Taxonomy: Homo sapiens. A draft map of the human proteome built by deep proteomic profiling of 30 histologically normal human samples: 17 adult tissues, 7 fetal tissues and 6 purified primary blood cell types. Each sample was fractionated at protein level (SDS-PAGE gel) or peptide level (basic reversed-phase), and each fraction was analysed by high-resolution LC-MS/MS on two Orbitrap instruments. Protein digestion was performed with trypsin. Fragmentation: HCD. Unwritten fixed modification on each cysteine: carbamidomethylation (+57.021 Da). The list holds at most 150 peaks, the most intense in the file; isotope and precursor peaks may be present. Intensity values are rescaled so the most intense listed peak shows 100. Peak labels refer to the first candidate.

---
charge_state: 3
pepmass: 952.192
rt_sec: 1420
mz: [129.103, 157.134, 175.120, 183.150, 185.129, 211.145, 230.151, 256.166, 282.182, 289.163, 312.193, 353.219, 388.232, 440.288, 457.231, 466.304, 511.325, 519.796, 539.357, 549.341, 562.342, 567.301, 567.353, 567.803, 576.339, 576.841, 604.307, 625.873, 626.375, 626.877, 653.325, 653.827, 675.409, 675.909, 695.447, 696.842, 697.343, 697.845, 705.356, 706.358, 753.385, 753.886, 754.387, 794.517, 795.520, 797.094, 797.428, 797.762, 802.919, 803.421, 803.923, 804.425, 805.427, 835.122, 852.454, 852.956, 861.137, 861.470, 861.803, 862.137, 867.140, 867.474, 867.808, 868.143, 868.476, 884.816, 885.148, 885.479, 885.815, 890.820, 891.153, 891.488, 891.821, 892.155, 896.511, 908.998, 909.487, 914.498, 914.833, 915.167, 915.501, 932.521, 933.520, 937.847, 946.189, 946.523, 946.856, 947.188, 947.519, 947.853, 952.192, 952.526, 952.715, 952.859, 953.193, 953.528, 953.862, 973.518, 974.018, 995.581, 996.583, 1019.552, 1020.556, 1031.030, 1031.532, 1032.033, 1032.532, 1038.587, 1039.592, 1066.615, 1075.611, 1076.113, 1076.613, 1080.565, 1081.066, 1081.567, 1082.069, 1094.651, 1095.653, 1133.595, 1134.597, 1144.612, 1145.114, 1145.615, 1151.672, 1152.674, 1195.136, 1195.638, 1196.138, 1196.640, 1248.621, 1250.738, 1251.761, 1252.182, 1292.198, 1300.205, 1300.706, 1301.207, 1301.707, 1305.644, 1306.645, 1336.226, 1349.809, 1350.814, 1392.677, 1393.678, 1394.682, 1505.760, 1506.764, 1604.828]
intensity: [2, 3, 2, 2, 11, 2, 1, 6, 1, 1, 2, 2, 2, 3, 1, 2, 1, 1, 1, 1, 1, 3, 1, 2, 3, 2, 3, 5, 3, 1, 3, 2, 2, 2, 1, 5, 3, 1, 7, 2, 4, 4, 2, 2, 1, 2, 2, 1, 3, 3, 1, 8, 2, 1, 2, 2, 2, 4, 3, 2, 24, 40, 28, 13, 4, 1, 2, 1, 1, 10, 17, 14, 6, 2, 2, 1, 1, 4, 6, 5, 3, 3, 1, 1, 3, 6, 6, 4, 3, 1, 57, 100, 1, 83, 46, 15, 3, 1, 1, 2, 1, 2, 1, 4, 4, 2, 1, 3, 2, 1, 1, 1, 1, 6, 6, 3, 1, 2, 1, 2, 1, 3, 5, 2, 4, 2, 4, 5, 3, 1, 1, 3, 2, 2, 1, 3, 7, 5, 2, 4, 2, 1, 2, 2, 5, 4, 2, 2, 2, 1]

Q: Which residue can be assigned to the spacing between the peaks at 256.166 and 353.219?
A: Observed difference: 97.053. Matching residue: proline (P). Residue mass: 97.053.

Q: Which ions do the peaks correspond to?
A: a2 = 157.13, y1 = 175.12, PL-CO internal = 183.15, b2 = 185.13, PL internal = 211.15, TK internal = 230.15, b3 = 256.17, APL internal = 282.18, y2 = 289.16, PLT internal = 312.19, b4 = 353.22, y3 = 388.23, PLTK internal = 440.29, VDEI internal = 457.23, b5 = 466.30, b10(2+) = 519.80, a6 = 539.36, b6-H2O = 549.34, y10(2+) = 567.30, b6 = 567.35, y10(2+) 13C = 567.80, b11(2+) = 576.34, b11(2+) 13C = 576.84, y5 = 604.31, b12(2+) = 625.87, b12(2+) 13C = 626.38, b12(2+) 13C2 = 626.88, y12(2+) = 653.33, y12(2+) 13C = 653.83, b13(2+) = 675.41, b13(2+) 13C = 675.91, b7 = 695.45, y13(2+) = 696.84, y13(2+) 13C = 697.34, y13(2+) 13C2 = 697.85, y6 = 705.36, y6 13C = 706.36, y14(2+) = 753.39, y14(2+) 13C = 753.89, y14(2+) 13C2 = 754.39, b8 = 794.52, b8 13C = 795.52, y15(2+) = 802.92, y15(2+) 13C = 803.42, y15(2+) 13C2 = 803.92, y7 = 804.43, y7 13C = 805.43, y16(2+) = 852.45, y16(2+) 13C = 852.96, y24(3+) = 867.14, y24(3+) 13C = 867.47, y24(3+) 13C2 = 867.81, y24(3+) 13C3 = 868.14, y25(3+) = 890.82, y25(3+) 13C = 891.15, y25(3+) 13C2 = 891.49, y25(3+) 13C3 = 891.82, y17(2+) = 909.00, y26(3+) = 914.50, y26(3+) 13C = 914.83, y26(3+) 13C2 = 915.17, y26(3+) 13C3 = 915.50, y8 = 932.52, y8 13C = 933.52, prec-H2O(3+) = 946.19, prec-NH3(3+) = 946.52, prec-NH3(3+) 13C = 946.86, prec-NH3(3+) 13C2 = 947.19, prec-NH3(3+) 13C3 = 947.52, prec(3+) = 952.19, prec(3+) 13C = 952.53, prec(3+) 13C2 = 952.86, prec(3+) 13C3 = 953.19, y18(2+) = 973.52, y18(2+) 13C = 974.02, y9 = 1019.55, y9 13C = 1020.56, y19(2+) = 1031.03, y19(2+) 13C = 1031.53, y19(2+) 13C2 = 1032.03, y19(2+) 13C3 = 1032.53, b10 = 1038.59, b10 13C = 1039.59, b21-H2O(2+) = 1066.62, b21(2+) = 1075.61, b21(2+) 13C = 1076.11, b21(2+) 13C2 = 1076.61, y20(2+) = 1080.57, y20(2+) 13C = 1081.07, y20(2+) 13C2 = 1081.57, y20(2+) 13C3 = 1082.07, y10 = 1133.60, y10 13C = 1134.60, y21(2+) = 1144.61, y21(2+) 13C = 1145.11, y21(2+) 13C2 = 1145.62, b11 = 1151.67, b11 13C = 1152.67, y22(2+) = 1195.14, y22(2+) 13C = 1195.64, y22(2+) 13C2 = 1196.14, y22(2+) 13C3 = 1196.64, y11 = 1248.62, b12 = 1250.74, y24(2+) = 1300.21, y24(2+) 13C = 1300.71, y24(2+) 13C2 = 1301.21, y24(2+) 13C3 = 1301.71, y12 = 1305.64, y12 13C = 1306.65, b13 = 1349.81, b13 13C = 1350.81, y13 = 1392.68, y13 13C = 1393.68, y13 13C2 = 1394.68, y14 = 1505.76, y14 13C = 1506.76, y15 = 1604.83

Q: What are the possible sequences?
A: IAAPLTKVDEIVVLSGDNSKVTSEVNR (prob. 99%)